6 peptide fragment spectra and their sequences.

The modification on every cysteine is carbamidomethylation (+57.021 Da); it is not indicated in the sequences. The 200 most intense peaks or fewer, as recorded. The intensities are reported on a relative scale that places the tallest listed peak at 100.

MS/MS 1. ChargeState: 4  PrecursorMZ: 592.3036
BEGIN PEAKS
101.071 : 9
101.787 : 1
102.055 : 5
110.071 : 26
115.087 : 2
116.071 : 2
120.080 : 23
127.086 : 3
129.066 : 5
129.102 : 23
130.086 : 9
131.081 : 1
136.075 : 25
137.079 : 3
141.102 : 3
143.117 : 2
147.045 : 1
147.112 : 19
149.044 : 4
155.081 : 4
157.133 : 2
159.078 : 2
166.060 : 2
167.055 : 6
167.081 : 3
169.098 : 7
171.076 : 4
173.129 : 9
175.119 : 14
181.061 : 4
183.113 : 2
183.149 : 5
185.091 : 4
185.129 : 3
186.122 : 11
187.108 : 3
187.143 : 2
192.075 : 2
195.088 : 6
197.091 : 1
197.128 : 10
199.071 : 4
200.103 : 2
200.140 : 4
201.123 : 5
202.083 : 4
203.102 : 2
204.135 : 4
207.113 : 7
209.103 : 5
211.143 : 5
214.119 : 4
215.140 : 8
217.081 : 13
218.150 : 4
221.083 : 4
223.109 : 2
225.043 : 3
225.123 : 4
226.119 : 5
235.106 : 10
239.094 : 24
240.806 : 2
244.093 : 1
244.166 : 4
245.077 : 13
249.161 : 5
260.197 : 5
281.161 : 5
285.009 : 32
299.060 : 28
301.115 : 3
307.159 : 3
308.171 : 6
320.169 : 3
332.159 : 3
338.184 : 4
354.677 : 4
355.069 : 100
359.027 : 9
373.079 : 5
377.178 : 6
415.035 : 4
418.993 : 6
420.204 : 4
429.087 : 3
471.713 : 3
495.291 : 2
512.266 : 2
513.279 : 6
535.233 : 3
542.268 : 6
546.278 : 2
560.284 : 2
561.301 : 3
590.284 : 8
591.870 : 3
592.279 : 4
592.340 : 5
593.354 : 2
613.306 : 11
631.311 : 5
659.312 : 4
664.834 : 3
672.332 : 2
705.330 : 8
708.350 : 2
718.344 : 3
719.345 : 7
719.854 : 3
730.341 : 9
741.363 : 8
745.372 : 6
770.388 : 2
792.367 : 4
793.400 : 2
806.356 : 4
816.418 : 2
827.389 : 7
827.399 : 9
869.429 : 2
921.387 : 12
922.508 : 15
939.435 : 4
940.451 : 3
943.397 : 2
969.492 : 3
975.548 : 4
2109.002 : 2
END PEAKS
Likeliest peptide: VTHYSAAPIVHNM(ox)IANGNEALK (prob. 90%)
Matched intensity: 22% | Neutral mass: 2365.185 Da | Order not shown by the fragments: V1-T2, Y4-A6, I9-M13, N16-A20
Peaks accounted for: 102.055 (E immonium) | 110.071 (H immonium) | 129.102 (y1-H2O) | 130.086 (y1-NH3) | 136.075 (Y immonium) | 137.079 (Y immonium 13C) | 147.112 (y1) | 173.129 (a2) | 183.113 (b2-H2O) | 201.123 (b2) | 260.197 (y2) | 320.169 (b3-H2O) | 338.184 (b3) | 546.278 (y15+++) | 659.312 (b6) | 705.330 (y13-NH3++) | 719.345 (b13++) | 730.341 (b7) | 745.372 (y7) | 770.388 (y14++) | 816.418 (y8) | 827.399 (b8)

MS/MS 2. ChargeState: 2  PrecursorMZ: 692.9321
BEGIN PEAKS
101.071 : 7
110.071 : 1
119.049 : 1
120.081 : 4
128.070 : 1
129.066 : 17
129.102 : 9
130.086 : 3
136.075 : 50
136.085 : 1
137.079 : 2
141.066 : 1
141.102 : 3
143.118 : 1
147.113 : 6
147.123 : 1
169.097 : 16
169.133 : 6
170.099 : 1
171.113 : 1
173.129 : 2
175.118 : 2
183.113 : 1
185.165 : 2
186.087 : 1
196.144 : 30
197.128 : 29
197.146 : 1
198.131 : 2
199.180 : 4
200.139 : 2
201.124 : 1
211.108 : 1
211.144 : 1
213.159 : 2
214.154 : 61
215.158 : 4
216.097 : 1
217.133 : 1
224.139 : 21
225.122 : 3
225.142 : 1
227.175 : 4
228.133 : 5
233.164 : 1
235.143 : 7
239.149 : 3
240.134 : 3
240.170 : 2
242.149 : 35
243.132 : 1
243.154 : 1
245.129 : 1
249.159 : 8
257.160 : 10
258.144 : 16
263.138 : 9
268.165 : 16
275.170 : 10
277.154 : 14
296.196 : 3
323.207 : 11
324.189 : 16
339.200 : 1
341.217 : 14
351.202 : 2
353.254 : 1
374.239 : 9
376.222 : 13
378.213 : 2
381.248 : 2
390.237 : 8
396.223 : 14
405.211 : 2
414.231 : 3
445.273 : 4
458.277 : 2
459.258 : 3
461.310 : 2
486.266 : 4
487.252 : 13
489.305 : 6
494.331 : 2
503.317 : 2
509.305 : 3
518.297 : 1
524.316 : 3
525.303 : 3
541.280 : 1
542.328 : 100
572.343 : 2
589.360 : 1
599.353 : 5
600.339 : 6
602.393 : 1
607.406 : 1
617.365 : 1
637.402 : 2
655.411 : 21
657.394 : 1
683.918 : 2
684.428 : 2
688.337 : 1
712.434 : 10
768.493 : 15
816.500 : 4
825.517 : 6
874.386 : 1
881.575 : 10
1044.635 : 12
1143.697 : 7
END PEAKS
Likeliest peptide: QIVYLLIPAVQK (prob. 99%)
Matched intensity: 80% | Neutral mass: 1383.850 Da | Order not shown by the fragments: Q1-I2
Peaks accounted for: 101.071 (a1) | 129.102 (y1-H2O) | 130.086 (y1-NH3) | 136.075 (Y immonium) | 137.079 (Y immonium 13C) | 141.102 (int PA-CO) | 143.118 (int AV-CO) | 147.113 (y1) | 169.097 (int PA) | 170.099 (int PA 13C) | 171.113 (int AV) | 185.165 (int IV-CO) | 199.180 (int LL-CO) | 200.139 (int VQ-CO) | 211.144 (int IP) | 213.159 (int IV) | 214.154 (a2) | 215.158 (a2 13C) | 224.139 (b2-H2O) | 225.122 (b2-NH3) | 225.142 (b2-H2O 13C) | 227.175 (int LL) | 228.133 (int VQ) | 235.143 (int VY-CO) | 242.149 (b2) | 243.154 (b2 13C) | 249.159 (int YL-CO) | 257.160 (y2-H2O) | 258.144 (y2-NH3) | 263.138 (int VY) | 268.165 (int PAV) | 275.170 (y2) | 277.154 (int YL) | 323.207 (b3-H2O) | 324.189 (b3-NH3) | 341.217 (b3) | 374.239 (y3) | 376.222 (int IVY) | 381.248 (int IPAV) | 390.237 (int YLL) | 396.223 (int PAVQ) | 445.273 (y4) | 486.266 (b4-H2O) | 487.252 (b4-NH3) | 489.305 (int IVYL) | 503.317 (int YLLI) | 525.303 (y5-NH3) | 542.328 (y5) | 599.353 (b5-H2O) | 600.339 (b5-NH3) | 617.365 (b5) | 655.411 (y6) | 683.918 (precursor-H2O++) | 712.434 (b6-H2O) | 768.493 (y7) | 825.517 (b7-H2O) | 881.575 (y8) | 1044.635 (y9) | 1143.697 (y10)

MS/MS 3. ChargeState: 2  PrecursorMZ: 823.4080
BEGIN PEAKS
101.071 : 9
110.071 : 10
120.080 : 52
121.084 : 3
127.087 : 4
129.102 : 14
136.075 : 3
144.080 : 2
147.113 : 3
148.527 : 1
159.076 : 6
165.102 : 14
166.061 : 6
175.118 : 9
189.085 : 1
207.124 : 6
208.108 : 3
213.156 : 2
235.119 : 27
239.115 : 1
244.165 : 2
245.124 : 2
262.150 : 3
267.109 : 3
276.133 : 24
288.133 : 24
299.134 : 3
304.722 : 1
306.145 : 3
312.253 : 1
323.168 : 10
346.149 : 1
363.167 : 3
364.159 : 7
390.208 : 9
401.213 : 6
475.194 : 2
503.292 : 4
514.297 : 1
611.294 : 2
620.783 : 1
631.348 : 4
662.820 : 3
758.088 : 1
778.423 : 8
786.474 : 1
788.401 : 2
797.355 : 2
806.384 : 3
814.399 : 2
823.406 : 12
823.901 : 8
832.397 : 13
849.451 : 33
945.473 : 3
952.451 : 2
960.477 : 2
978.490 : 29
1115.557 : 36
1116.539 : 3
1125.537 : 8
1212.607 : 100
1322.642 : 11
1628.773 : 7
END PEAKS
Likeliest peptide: ASFQPHEAFQIGASR (prob. 99%)
Matched intensity: 78% | Neutral mass: 1644.801 Da | Order not shown by the fragments: A1-S2, G12-A13
Peaks accounted for: 101.071 (Q immonium) | 110.071 (H immonium) | 120.080 (F immonium) | 121.084 (F immonium 13C) | 159.076 (b2) | 175.118 (y1) | 207.124 (int PH-CO) | 235.119 (int PH) | 239.115 (int HE-CO) | 245.124 (y2-NH3) | 262.150 (y2) | 267.109 (int HE) | 276.133 (int FQ) | 288.133 (b3-H2O) | 306.145 (b3) | 346.149 (int PHE-H2O) | 363.167 (int SFQ) | 364.159 (int PHE) | 390.208 (y4) | 503.292 (y5) | 631.348 (y6) | 778.423 (y7) | 797.355 (b7) | 814.399 (precursor-H2O++) | 823.406 (precursor++) | 823.901 (precursor++ 13C) | 849.451 (y8) | 960.477 (y9-H2O) | 978.490 (y9) | 1115.557 (y10) | 1212.607 (y11) | 1322.642 (y12-H2O)

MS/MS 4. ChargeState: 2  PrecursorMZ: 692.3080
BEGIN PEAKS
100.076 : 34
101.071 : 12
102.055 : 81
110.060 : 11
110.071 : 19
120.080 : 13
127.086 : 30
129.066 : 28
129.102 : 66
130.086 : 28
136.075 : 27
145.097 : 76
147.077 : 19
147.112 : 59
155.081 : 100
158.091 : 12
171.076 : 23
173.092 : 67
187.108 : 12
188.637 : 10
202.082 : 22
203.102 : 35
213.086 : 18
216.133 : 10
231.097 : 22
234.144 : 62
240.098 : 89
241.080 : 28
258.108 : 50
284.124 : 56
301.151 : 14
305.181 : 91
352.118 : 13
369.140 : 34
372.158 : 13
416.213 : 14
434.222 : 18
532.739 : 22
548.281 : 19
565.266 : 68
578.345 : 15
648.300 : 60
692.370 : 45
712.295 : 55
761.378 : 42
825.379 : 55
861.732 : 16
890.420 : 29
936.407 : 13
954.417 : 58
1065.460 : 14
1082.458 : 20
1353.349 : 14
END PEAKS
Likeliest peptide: ATEQELM(ox)MEASK (prob. 95%)
Matched intensity: 71% | Neutral mass: 1382.601 Da | Order not shown by the fragments: A1-T2, E3-Q4
Peaks accounted for: 101.071 (Q immonium) | 102.055 (E immonium) | 129.102 (y1-H2O) | 130.086 (y1-NH3) | 145.097 (a2) | 147.112 (y1) | 155.081 (b2-H2O) | 173.092 (b2) | 203.102 (int TE-CO) | 213.086 (int TE-H2O) | 216.133 (y2-H2O) | 231.097 (int TE) | 234.144 (y2) | 240.098 (int EQ-H2O) | 258.108 (int EQ) | 284.124 (b3-H2O) | 305.181 (y3) | 416.213 (y4-H2O) | 434.222 (y4) | 532.739 (y9-H2O++) | 565.266 (y5) | 648.300 (y6-CH4SO) | 712.295 (y6) | 825.379 (y7) | 890.420 (y8-CH4SO) | 936.407 (y8-H2O) | 954.417 (y8) | 1065.460 (y9-NH3)

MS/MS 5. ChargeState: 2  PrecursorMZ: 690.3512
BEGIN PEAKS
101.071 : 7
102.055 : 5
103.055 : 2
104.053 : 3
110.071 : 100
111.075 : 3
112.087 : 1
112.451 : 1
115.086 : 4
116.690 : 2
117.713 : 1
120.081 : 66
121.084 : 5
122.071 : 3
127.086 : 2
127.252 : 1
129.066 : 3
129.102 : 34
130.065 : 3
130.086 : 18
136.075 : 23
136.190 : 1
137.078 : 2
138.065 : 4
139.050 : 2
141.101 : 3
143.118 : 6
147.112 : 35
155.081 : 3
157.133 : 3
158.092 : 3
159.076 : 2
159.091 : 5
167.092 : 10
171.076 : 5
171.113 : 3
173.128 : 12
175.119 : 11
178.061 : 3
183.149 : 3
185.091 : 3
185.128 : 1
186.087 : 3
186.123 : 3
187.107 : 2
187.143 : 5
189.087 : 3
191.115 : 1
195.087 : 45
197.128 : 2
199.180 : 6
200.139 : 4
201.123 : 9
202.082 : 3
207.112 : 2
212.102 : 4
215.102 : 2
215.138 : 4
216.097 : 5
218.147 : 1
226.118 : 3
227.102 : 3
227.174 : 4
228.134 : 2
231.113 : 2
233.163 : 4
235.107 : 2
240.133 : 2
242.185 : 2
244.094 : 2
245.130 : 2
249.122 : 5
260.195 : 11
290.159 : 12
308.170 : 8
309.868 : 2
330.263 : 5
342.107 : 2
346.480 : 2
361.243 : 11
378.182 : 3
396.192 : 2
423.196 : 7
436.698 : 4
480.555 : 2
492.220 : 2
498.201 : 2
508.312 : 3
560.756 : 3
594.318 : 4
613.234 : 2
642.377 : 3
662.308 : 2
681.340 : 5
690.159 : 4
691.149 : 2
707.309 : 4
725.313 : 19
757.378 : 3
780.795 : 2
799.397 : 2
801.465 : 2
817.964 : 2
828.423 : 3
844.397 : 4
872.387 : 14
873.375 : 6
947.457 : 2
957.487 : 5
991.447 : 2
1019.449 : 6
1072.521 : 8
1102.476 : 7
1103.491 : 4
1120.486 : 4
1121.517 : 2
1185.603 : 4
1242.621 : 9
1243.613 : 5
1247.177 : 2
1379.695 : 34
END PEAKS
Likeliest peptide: HGIDSSQFFTIK (prob. 99%)
Matched intensity: 68% | Neutral mass: 1378.688 Da | Order not shown by the fragments: S5-Q7
Peaks accounted for: 101.071 (Q immonium) | 110.071 (H immonium) | 111.075 (H immonium 13C) | 120.081 (F immonium) | 121.084 (F immonium 13C) | 129.102 (y1-H2O) | 130.086 (y1-NH3) | 143.118 (int GI-CO) | 147.112 (y1) | 167.092 (a2) | 171.113 (int GI) | 187.143 (int TI-CO) | 195.087 (b2) | 197.128 (int TI-H2O) | 215.138 (int TI) | 216.097 (int SQ) | 231.113 (int FT-H2O) | 242.185 (y2-H2O) | 249.122 (int FT) | 260.195 (y2) | 290.159 (b3-H2O) | 308.170 (b3) | 361.243 (y3) | 378.182 (int FFT-H2O) | 396.192 (int FFT) | 423.196 (b4) | 436.698 (b8++) | 492.220 (b5-H2O) | 508.312 (y4) | 560.756 (b10++) | 681.340 (precursor-H2O++) | 707.309 (b7-H2O) | 725.313 (b7) | 872.387 (b8) | 957.487 (y8) | 1019.449 (b9) | 1072.521 (y9) | 1102.476 (b10-H2O) | 1120.486 (b10) | 1185.603 (y10) | 1242.621 (y11) | 1379.695 (precursor)

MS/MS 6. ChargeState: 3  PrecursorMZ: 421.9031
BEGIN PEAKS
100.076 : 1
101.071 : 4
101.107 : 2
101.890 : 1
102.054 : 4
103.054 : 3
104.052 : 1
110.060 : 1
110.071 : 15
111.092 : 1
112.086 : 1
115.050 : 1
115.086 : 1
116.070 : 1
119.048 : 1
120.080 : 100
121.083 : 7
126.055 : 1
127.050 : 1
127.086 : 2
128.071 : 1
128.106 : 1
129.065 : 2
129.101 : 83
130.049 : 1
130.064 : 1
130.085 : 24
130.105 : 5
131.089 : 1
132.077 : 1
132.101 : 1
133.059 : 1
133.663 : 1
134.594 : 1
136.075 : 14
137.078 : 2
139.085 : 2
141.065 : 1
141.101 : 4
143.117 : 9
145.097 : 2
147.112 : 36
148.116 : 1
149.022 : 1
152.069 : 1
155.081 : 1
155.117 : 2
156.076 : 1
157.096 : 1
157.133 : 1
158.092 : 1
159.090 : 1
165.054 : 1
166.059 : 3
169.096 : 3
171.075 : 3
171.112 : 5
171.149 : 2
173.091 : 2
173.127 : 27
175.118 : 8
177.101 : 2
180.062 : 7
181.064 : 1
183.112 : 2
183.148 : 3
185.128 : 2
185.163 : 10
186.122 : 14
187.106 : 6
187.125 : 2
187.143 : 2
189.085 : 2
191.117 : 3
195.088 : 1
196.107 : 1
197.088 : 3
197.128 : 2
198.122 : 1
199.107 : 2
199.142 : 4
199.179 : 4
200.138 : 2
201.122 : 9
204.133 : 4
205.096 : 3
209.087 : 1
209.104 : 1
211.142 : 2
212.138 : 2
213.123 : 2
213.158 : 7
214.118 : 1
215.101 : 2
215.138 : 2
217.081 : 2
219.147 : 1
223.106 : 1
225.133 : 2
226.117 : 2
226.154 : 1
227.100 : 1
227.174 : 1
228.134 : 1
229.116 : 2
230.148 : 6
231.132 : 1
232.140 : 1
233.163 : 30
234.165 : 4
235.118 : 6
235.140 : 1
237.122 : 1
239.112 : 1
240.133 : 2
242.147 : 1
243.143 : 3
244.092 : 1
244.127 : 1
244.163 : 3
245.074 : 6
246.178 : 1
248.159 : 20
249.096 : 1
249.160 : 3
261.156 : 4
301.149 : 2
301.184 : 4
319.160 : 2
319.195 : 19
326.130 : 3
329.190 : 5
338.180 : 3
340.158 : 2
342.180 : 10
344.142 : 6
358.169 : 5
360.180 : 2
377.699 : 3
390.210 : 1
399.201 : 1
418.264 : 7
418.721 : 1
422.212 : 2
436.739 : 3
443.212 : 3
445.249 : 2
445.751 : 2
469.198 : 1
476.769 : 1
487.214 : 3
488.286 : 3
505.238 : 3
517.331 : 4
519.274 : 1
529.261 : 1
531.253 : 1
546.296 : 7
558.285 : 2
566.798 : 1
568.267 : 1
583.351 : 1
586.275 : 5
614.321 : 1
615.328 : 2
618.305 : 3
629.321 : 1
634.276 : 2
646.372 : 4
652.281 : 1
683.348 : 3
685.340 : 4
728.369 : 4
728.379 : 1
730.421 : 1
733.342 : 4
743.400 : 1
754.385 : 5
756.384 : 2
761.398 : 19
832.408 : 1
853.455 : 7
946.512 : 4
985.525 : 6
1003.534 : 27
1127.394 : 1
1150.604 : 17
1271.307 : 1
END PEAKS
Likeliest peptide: LFGGKDEVVATK (prob. 99%)
Matched intensity: 62% | Neutral mass: 1262.687 Da | Order not shown by the fragments: none
Peaks accounted for: 101.107 (K immonium) | 102.054 (E immonium) | 115.050 (int GG) | 116.070 (y2-NH3++) | 120.080 (F immonium) | 121.083 (F immonium 13C) | 129.101 (y1-H2O) | 130.085 (y1-NH3) | 131.089 (y1-NH3 13C) | 143.117 (int VA-CO) | 145.097 (int AT-CO) | 147.112 (y1) | 148.116 (y1 13C) | 155.081 (int AT-H2O) | 171.112 (int VA) | 171.149 (int VV-CO) | 173.091 (int AT) | 177.101 (int FG-CO) | 186.122 (int GK) | 187.125 (int GK 13C) | 199.142 (int VV) | 201.122 (y4-NH3++) | 205.096 (int FG) | 217.081 (int DE-CO) | 229.116 (int EV) | 230.148 (y2-H2O) | 231.132 (y2-NH3) | 233.163 (a2) | 234.165 (a2 13C) | 243.143 (b5-H2O++) | 244.127 (int KD) | 245.074 (int DE) | 248.159 (y2) | 249.160 (y2 13C) | 261.156 (b2) | 301.149 (b6-NH3++) | 301.184 (y3-H2O) | 319.195 (y3) | 326.130 (int DEV-H2O) | 344.142 (int DEV) | 358.169 (int GGKD) | 390.210 (int FGGK) | 418.264 (y4) | 436.739 (y8-NH3++) | 443.212 (int DEVV) | 445.249 (y8++) | 445.751 (y8++ 13C) | 517.331 (y5) | 566.798 (y11-H2O++) | 646.372 (y6) | 761.398 (y7) | 946.512 (y9) | 985.525 (y10-H2O) | 1003.534 (y10) | 1150.604 (y11)

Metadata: The digest was prepared with trypsin. What were the spectra measured on? Q Exactive. Charge deconvolution was applied to those fragments whose charge was readable.